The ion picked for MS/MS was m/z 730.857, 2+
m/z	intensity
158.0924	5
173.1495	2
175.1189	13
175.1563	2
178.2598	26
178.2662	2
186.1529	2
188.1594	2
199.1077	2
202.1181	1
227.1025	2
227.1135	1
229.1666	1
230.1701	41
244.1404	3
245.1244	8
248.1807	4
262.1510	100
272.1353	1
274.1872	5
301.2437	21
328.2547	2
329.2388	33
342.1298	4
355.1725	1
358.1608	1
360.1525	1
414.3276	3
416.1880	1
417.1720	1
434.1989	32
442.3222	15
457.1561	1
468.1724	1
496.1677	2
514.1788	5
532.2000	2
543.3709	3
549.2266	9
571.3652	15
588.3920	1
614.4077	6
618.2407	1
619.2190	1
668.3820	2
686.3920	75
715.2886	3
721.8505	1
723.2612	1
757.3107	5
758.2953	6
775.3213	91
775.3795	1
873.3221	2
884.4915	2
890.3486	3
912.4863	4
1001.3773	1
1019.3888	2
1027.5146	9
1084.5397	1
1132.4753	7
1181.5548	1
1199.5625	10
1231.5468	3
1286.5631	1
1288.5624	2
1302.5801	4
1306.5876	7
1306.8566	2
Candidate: [TMT6plex]-VIEDPEDGDSR (99%)
Mods: a TMT 6/10/11-plex tag on the N-terminus; Calculated mass: 1459.6994 Da; Intensity explained: 86%; Backbone bonds with an ion: 9 of 10; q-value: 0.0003; From protein: tRNA (guanine(37)-N1)-methyltransferase (Trmt5, A0A8C2QKM2); Position in protein: 124-134; Taxon: Cricetulus griseus; Neutral mass: 1459.699 Da
Matched peaks: y(1)-NH3 = 158.0924; y(1) = 175.1189; int. PE-CO = 199.1077; int. PE = 227.1025; whole tag = 230.1701; y(2)-H2O = 244.1404; y(2)-NH3 = 245.1244; y(2) = 262.1510; a(1) = 301.2437; b(1) = 329.2388; int. EDP = 342.1298; int. IED = 358.1608; y(3)-NH3 = 360.1525; a(2) = 414.3276; y(4)-H2O = 416.1880; y(4)-NH3 = 417.1720; y(4) = 434.1989; b(2) = 442.3222; int. DPED = 457.1561; int. PEDGD = 514.1788; y(5)-NH3 = 532.2000; a(3) = 543.3709; y(5) = 549.2266; b(3) = 571.3652; b(4)-H2O = 668.3820; b(4) = 686.3920; prec-H2O²⁺ = 721.8505; y(7)-H2O = 757.3107; y(7)-NH3 = 758.2953; y(7) = 775.3213; y(8)-NH3 = 873.3221; a(6) = 884.4915; y(8) = 890.3486; b(6) = 912.4863; y(9)-H2O = 1001.3773; y(9) = 1019.3888; b(7) = 1027.5146; b(8) = 1084.5397; y(10) = 1132.4753; b(9)-H2O = 1181.5548; b(9) = 1199.5625

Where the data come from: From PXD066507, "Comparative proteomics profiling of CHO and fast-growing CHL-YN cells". The sample is from Cricetulus griseus. The sample: tmt channels: CHO-K1-IgG cells, CHL-YN-IgG cells, lung tissue (triplicates); fraction: 23. Proteins were cut into peptides with trypsin. Fragment spectra were generated by HCD and measured on Orbitrap Fusion Lumos.